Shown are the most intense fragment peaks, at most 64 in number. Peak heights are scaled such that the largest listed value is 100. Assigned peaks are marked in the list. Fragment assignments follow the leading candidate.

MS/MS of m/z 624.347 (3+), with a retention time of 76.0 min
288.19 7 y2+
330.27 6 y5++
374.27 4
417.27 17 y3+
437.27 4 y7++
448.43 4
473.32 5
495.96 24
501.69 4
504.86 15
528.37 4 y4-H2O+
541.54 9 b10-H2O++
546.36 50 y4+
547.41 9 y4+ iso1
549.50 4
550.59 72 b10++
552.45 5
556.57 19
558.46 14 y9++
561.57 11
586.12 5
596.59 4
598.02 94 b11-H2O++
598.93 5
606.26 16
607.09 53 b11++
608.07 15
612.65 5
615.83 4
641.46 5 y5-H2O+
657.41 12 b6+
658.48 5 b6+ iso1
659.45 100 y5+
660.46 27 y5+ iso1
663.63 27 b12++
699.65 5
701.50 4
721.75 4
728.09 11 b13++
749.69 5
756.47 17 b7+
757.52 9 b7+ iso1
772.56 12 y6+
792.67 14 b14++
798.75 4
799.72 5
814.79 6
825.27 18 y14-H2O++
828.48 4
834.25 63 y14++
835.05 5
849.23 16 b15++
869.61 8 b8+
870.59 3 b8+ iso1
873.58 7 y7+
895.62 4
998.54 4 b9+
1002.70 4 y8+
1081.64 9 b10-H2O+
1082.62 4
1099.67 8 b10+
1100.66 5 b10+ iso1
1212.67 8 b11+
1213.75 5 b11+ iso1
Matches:
1) GFPQNLVIETILEEIR (0.99)
PTMs: none | Molecular formula: C85H139N21O26 | Calculated monoisotopic mass: 1870.0200 Da | Intensity explained: 79% | Cleavages seen: 11 of 15 | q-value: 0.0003

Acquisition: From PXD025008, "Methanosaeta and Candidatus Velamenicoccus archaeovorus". Sample conditions: run type: fraction series; organism: Methanosaeta and Candidatus Velamenicoccus archaeovorus (enrichment culture); material: cells; medium: methanogenic medium with limonene as carbon source; fraction: gel slice 10. Digestion enzyme: trypsin. The mass spectrometer used was LTQ Orbitrap Velos, with CID as the fragmentation method. Fragment m/z values are accurate only to about 0.5.